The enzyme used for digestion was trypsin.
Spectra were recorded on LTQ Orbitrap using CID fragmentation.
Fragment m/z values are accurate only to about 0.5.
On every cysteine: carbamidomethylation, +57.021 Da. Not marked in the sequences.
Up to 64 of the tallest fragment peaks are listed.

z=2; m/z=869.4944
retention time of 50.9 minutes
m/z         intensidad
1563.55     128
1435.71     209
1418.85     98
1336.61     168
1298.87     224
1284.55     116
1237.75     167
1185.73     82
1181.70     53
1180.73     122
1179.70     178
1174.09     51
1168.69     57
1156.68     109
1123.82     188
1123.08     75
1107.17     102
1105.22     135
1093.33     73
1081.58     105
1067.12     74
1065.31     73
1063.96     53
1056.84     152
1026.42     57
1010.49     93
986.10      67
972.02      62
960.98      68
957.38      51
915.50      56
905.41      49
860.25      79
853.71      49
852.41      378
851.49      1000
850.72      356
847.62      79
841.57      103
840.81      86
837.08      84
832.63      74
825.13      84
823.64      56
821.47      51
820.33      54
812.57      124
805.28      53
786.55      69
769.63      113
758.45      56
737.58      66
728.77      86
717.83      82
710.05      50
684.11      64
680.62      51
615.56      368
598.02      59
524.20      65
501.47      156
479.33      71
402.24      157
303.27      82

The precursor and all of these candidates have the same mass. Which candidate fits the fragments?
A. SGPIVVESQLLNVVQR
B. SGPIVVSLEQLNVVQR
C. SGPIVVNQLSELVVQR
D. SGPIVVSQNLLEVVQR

Best fit: A
b and y ions matched to peaks: 16 for A, 13 for B, 9 for C and 9 for D.

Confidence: very high
Annotation:
y5+: 615.56
b14+: 1435.71
b11+: 1123.82
b13+: 1336.61
b12+: 1237.75
y3+: 402.24
y4+: 501.47
y9+: 1056.84
y11+: 1284.55
b8+: 769.63
y7+: 841.57
b14-NH3+: 1418.85
b10+: 1010.49
y6+: 728.77
y2+: 303.27
y10+: 1185.73
y10-NH3+: 1168.69
y7-H2O+: 823.64